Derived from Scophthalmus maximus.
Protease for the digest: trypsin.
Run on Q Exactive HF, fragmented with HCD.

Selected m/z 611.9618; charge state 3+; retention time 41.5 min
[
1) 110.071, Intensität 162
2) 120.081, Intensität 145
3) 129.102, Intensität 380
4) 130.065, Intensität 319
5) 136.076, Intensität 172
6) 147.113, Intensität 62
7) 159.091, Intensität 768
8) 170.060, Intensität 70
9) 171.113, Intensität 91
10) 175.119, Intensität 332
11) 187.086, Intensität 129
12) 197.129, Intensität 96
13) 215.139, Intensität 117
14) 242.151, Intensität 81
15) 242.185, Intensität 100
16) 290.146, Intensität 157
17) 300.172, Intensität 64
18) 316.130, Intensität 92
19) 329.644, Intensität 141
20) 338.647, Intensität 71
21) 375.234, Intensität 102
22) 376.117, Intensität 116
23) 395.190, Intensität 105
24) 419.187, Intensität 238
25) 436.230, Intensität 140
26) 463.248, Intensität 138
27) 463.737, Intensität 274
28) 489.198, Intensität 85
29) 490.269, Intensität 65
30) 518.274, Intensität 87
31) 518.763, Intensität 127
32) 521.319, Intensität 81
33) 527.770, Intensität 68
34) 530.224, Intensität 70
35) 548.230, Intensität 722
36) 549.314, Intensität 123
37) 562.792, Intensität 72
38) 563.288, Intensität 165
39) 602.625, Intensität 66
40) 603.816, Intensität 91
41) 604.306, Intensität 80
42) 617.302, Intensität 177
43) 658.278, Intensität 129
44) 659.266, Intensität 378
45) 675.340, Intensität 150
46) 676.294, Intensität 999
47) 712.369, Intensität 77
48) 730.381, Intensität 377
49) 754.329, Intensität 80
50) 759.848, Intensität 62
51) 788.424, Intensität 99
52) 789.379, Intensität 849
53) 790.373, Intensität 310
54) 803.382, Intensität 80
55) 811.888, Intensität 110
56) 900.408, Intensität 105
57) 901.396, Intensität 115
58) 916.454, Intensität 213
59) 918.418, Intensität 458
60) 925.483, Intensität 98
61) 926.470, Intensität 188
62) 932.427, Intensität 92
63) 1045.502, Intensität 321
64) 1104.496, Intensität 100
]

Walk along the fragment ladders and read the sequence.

The neutral mass calculated from the precursor m/z 611.9618 and charge 3+ is 1832.864 Da.

y ladder from the C-terminus, baseline water + proton = 19.018:
y1 175.119: +156.101 = R
y2 290.146: +115.027 = D
y3 419.187: +129.041 = E
y4 548.230: +129.043 = E
y5 676.294: +128.064 = Q
y6 789.379: +113.085 = L/I
y7 918.418: +129.039 = E
y8 1104.496: +186.078 = W
MH+ - last y ion: 729.37 = unidentified residues

b series, read from the N-terminus, starting from a proton (1.007):
b2 242.185: +241.178 = a gap that may be K + L/I (this step gives no order)
b ion 617.302: +375.117 = unidentified residues
b ion 730.381: +113.079 = L/I
b ion 916.454: +186.073 = W
b ion 1045.502: +129.048 = E

That gives [gap 241.178][gap 375.117]LWELQEEDR; these steps do not settle the rest. Each L may be isoleucine.

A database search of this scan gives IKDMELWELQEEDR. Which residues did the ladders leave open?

241.178 = IK (calculated 241.179)
375.117 = DME (calculated 375.110)
The whole peptide comes to 1832.861 Da, against 1832.864 measured.

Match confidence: 99%
Fragment ions: y1 +R 175.119, y2 +D 290.146, y3 +E 419.187, y4 +E 548.230, y5 +Q 676.294, y5++ 338.647, y6 +L 789.379, y6++ 395.190, y7 +E 918.418, y8 +W 1104.496, b2 +IK 242.185, b5 +DME 617.302, b6 +L 730.381, b7 +W 916.454, b8 +E 1045.502, y4-H2O 530.224, y5-H2O 658.278, y5-NH3 659.266, y5-H2O++ 329.644, y7-H2O 900.408, y7-NH3 901.396, b6-H2O 712.369, int(LQ) 242.151, int(LW) 300.172, int(WE) 316.130, int(DME) 376.117, int(DMEL) 489.198, immonium W 159.091